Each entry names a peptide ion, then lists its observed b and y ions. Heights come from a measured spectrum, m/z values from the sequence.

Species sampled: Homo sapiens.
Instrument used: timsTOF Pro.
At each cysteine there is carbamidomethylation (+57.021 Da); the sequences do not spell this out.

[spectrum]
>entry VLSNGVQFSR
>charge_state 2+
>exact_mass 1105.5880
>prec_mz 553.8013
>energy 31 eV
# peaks
409.219 (0.19)(y3) 537.278 (0.44)(y4) 570.325 (0.11)(b6) 636.346 (0.52)(y5) 693.368 (0.95)(y6)
807.411 (0.47)(y7) 845.452 (0.26)(b8) 894.443 (1.00)(y8) 1007.527 (0.06)(y9)

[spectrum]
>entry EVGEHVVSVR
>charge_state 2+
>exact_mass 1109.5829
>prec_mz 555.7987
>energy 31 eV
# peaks
274.187 (0.39)(y2) 286.140 (0.34)(b3) 460.288 (0.71)(y4) 552.241 (0.41)(b5) 559.356 (0.32)(y5)
651.310 (0.22)(b6) 696.415 (0.29)(y6) 825.458 (0.18)(y7) 882.479 (1.00)(y8) 981.548 (0.24)(y9)

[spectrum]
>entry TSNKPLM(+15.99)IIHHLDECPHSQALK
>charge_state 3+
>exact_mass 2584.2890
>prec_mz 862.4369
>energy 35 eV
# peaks
303.130 (0.87)(b3) 431.225 (1.00)(b4) 546.325 (0.86)(y5) 780.436 (0.48)(y7) 786.373 (0.81)(y13(2+))
1078.043 (0.72)(y18(2+)) 1288.683 (0.58)(b11)

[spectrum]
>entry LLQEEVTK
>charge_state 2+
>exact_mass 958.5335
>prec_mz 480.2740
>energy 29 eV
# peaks
248.160 (0.62)(y2) 347.229 (0.37)(y3) 476.271 (0.23)(y4) 484.277 (0.11)(b4) 605.314 (0.52)(y5)
613.319 (0.27)(b5) 733.373 (1.00)(y6) 813.435 (0.13)(b7) 846.457 (0.66)(y7)

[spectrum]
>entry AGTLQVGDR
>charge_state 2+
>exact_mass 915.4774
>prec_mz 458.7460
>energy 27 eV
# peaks
347.167 (0.90)(y3) 446.236 (0.79)(y4) 574.294 (1.00)(y5) 687.378 (0.48)(y6) 788.426 (0.59)(y7)
845.448 (0.61)(y8)

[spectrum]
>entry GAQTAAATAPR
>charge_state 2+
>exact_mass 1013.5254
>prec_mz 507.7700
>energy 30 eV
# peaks
257.124 (0.21)(b3) 272.172 (0.29)(y2) 444.257 (0.30)(y4) 515.294 (0.45)(y5) 586.331 (0.33)(y6)
657.368 (0.21)(y7) 758.416 (1.00)(y8) 886.474 (0.18)(y9)

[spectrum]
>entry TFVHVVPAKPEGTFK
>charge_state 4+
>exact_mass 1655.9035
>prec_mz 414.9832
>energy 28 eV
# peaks
452.250 (0.89)(y4) 678.346 (0.59)(y6) 806.441 (0.80)(y7) 877.478 (1.00)(y8) 974.531 (0.72)(y9)

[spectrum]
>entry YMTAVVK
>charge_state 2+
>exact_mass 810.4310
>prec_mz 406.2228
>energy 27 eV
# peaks
246.181 (0.56)(y2) 295.111 (0.05)(b2) 345.250 (0.46)(y3) 396.159 (0.38)(b3) 416.287 (0.47)(y4)
517.334 (1.00)(y5) 648.375 (0.42)(y6)

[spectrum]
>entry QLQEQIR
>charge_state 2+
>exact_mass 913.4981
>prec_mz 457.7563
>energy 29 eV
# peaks
288.203 (0.52)(y2) 416.262 (0.67)(y3) 545.304 (0.60)(y4) 673.363 (1.00)(y5) 786.447 (0.42)(y6)

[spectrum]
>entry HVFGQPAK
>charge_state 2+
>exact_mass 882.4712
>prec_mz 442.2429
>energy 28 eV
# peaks
218.150 (0.05)(y2) 237.135 (0.06)(b2) 315.203 (0.23)(y3) 384.203 (0.05)(b3) 441.224 (0.10)(b4)
443.261 (0.16)(y4) 500.283 (0.21)(y5) 569.283 (1.00)(b5) 647.351 (0.42)(y6) 666.336 (0.02)(b6)
737.373 (0.14)(b7) 746.420 (0.48)(y7)